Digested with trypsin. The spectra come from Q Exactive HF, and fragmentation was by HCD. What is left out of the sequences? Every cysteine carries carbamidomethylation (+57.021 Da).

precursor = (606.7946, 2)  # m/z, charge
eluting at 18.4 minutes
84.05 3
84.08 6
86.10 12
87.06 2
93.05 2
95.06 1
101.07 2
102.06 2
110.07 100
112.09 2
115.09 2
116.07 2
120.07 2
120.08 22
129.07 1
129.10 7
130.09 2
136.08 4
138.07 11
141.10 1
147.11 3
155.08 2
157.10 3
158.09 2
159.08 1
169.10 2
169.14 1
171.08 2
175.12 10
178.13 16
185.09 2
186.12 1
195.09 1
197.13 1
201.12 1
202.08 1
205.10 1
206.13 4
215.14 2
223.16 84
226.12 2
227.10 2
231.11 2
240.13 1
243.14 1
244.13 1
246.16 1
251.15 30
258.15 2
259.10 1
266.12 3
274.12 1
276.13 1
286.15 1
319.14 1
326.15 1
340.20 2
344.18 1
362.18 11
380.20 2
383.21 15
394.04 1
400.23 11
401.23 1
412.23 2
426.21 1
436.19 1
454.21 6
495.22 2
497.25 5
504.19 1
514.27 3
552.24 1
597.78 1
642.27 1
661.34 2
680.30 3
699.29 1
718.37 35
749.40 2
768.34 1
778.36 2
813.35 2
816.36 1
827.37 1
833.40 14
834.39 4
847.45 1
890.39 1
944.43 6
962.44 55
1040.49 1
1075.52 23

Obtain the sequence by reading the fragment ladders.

At charge 2+, a precursor m/z of 606.7946 gives a neutral mass of 1211.575 Da.

y ions in order from the C-terminus, measured from water plus a proton (19.018):
y1 175.12: +156.10 = R
y2 246.16: +71.04 = A
y4 400.23: +154.07 = a gap that fits G + P (order open)
y5 514.27: +114.04 = N
y6 661.34: +147.07 = F
y7 718.37: +57.03 = G
y8 833.40: +115.03 = D
y9 962.44: +129.04 = E
y10 1075.52: +113.08 = L/I
Subtract the last y ion from the whole peptide (MH+): 137.06 = H

b ladder from the N-terminus, baseline proton = 1.007:
b2 251.15: +250.14 = a gap that fits H + L/I (order open)
b3 380.20: +129.05 = E
b4 495.22: +115.02 = D
b5 552.24: +57.02 = G
b7 813.35: +261.11 = a gap that fits F + N (order open)

What the steps support is HLEDGFN(154.07 Da)AR; they leave the rest open. Leu and Ile weigh the same, so both are written L.

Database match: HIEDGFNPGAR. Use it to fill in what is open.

154.07: PG, 154.074 by calculation
Whole peptide: calculated 1211.568 Da, measured 1211.575.

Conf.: very high
Annotated peaks: 84.05 imm(E-H2O), 86.10 imm(L/I), 87.06 imm(N), 101.07 int. GA-CO, 102.06 imm(E), 110.07 imm(H), 112.09 imm(R-NH3), 120.08 imm(F), 129.07 int. GA, 155.08 int. PG, 158.09 y1-NH3, 175.12 y1, 205.10 int. GF, 223.16 a2, 226.12 int. PGA, 246.16 y2, 251.15 b2, 286.15 y3-NH3, 319.14 int. GFN, 362.18 b3-H2O, 380.20 b3, 383.21 y4-NH3, 400.23 y4, 495.22 b4, 497.25 y5-NH3, 514.27 y5, 552.24 b5, 597.78 p-H2O^2, 661.34 y6, 718.37 y7, 813.35 b7, 816.36 y8-NH3, 833.40 y8, 944.43 y9-H2O, 962.44 y9, 1075.52 y10